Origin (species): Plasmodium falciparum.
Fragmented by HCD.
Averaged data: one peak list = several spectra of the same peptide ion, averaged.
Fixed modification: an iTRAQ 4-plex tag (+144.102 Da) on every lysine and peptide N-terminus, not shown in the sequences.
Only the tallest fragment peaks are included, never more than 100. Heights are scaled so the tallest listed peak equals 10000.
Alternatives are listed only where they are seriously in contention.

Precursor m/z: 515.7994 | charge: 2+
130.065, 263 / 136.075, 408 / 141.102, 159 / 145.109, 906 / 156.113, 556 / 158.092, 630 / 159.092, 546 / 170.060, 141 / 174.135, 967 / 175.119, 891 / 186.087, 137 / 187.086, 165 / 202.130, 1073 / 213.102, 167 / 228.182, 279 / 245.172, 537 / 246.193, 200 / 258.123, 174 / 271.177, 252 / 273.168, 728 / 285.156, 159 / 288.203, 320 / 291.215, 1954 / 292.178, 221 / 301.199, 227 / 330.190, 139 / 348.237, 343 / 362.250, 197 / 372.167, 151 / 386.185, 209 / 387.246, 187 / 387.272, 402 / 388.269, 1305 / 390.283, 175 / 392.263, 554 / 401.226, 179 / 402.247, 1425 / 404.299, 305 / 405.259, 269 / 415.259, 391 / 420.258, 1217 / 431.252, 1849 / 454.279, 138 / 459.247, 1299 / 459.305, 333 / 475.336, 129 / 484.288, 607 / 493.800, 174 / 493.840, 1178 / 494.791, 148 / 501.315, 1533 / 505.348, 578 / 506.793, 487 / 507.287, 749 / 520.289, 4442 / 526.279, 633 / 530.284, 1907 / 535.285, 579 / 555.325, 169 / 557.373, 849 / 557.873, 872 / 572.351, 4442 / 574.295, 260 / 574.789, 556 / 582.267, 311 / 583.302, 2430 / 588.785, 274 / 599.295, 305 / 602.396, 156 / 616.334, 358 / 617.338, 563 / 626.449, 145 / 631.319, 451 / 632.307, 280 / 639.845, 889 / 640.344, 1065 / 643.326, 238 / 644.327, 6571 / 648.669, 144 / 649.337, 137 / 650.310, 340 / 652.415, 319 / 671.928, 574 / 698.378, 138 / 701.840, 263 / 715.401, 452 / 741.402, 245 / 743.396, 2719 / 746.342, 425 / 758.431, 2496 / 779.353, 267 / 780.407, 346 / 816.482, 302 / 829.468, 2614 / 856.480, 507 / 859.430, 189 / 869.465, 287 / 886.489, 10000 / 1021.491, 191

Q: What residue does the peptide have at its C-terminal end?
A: Arginine [R].

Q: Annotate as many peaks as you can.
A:
145.109,whole tag
158.092,y1-NH3
159.092,Imm-W
174.135,a1
175.119,y1
186.087,int AN
202.130,b1
245.172,a2
258.123,int AW
271.177,y2-NH3
273.168,b2
285.156,int ANV
288.203,y2
372.167,int WAN
387.272,y3
431.252,a3
459.247,b3
484.288,y4-NH3
501.315,y4
506.793,prec-H2O++
507.287,prec-NH3++
530.284,b4
555.325,y5-NH3
572.351,y5
616.334,a5
644.327,b5
715.401,a6
741.402,y6-NH3
743.396,b6
758.431,y6
829.468,y7
856.480,b7

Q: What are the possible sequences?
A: {"GAWANVIR": "99%"}

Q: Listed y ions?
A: y1, y2, y3, y4, y5, y6 and y7.

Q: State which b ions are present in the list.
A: b1, b2, b3, b4, b5, b6 and b7.

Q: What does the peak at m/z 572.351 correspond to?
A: m/z 572.351: y5, the last 5 residues (ANVIR), charge 1+.